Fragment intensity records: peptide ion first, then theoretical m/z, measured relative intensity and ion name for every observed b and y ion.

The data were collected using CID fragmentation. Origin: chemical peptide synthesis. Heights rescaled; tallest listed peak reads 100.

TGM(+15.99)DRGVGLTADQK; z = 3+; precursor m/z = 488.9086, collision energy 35
147.1128 1 y1
159.0764 5 b2
275.1714 46 y2
281.6452 11 y5(2+)
289.1236 4 b5(2+)
306.1118 1 b3
317.6343 2 b6(2+)
338.1872 6 y6(2+)
367.1685 36 b7(2+)
390.1983 12 y3
395.6793 8 b8(2+)
416.2322 4 y8(2+)
421.1388 5 b4
444.7429 6 y9(2+)
452.2213 34 b9(2+)
461.2354 52 y4
502.7451 14 b10(2+)
522.7935 5 y10(2+)
538.2637 5 b11(2+)
562.2831 100 y5
577.2399 7 b5
580.3069 29 y11(2+)
595.7772 70 b12(2+)
634.2614 6 b6
653.8246 70 y12(2+)
659.8065 7 b13(2+)
675.3672 60 y6
682.3354 28 y13(2+)
732.3887 63 y7
733.3298 52 b7
790.3512 16 b8
903.4353 17 b9

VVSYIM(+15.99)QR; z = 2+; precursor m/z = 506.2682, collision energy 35
175.1190 3 y1
199.1441 25 b2
286.1761 7 b3
303.1775 5 y2
363.6838 2 y5(2+)
407.1998 28 y6(2+)
449.2395 4 b4
450.2129 17 y3
456.7340 7 y7(2+)
562.3235 5 b5
563.2970 22 y4
709.3589 3 b6
726.3604 13 y5
813.3923 100 y6
837.4175 2 b7
912.4608 1 y7

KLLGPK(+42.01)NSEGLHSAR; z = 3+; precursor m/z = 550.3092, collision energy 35
175.1190 4 y1
206.6496 2 b4(2+)
235.6271 10 y4(2+)
242.1863 6 b2
246.1561 4 y2
292.1692 3 y5(2+)
320.6799 15 y6(2+)
333.1881 50 y3
340.2287 1 b6(2+)
355.2704 12 b3
385.2012 3 y7(2+)
397.2502 3 b7(2+)
412.2918 7 b4
428.7172 6 y8(2+)
440.7662 7 b8(2+)
470.2470 53 y4
485.7387 15 y9(2+)
505.2875 5 b9(2+)
509.3446 4 b5
533.7982 11 b10(2+)
570.7914 4 y10(2+)
583.3311 6 y5
590.3402 4 b11(2+)
619.3178 37 y11(2+)
640.3525 33 y6
647.8286 100 y12(2+)
658.8697 13 b12(2+)
679.4501 7 b6
702.3857 4 b13(2+)
704.3706 70 y13(2+)
737.9042 4 b14(2+)
760.9126 71 y14(2+)
769.3951 11 y7
793.4930 5 b7
856.4272 9 y8
880.5251 3 b8
970.4701 10 y9
1009.5677 6 b9
1066.5891 6 b10
1179.6732 5 b11
1294.6498 1 y12

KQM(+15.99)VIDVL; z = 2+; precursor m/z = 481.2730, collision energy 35
231.1703 7 y2
346.1973 15 y3
366.1915 5 b6(2+)
404.1962 4 b3
415.7257 100 b7(2+)
459.2813 10 y4
503.2646 10 b4
558.3497 3 y5
616.3487 41 b5
705.3851 2 y6
731.3756 34 b6
830.4440 74 b7